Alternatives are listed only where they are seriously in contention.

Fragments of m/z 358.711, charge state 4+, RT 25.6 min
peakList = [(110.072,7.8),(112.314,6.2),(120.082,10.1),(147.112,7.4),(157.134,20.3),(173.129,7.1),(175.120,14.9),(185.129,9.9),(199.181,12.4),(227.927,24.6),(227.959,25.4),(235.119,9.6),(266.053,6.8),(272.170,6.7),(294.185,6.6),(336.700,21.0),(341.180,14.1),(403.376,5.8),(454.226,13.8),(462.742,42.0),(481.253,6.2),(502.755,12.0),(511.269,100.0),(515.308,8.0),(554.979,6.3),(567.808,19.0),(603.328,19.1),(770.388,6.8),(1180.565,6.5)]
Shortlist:
1. IIALPHDNRQVR - 0.99
Elemental formula: C62H106N22O17
Calculated mass: 1430.8106 Da
Intensity explained: 71%
Measured neutral mass: 1430.815 Da
Order not shown by the fragments: H6-D7, N8-V11
Annotation: 110.072 -> imm(H), 157.134 -> internal IA-CO, 175.120 -> y1, 185.129 -> internal IA, 199.181 -> a2, 235.119 -> internal PH, 336.700 -> y5^2, 341.180 -> y8^3, 454.226 -> y7-NH3^2, 462.742 -> y7^2, 502.755 -> y8-NH3^2, 511.269 -> y8^2, 567.808 -> y9^2, 603.328 -> y10^2, 770.388 -> y6-NH3

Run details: Species in the dataset: Mus musculus and Heterocephalus glaber. Sample conditions: extract: in-gel tryptic digest. Peptides were produced with trypsin as the protease. Fragmentation by HCD; spectra measured on Orbitrap Exploris 480.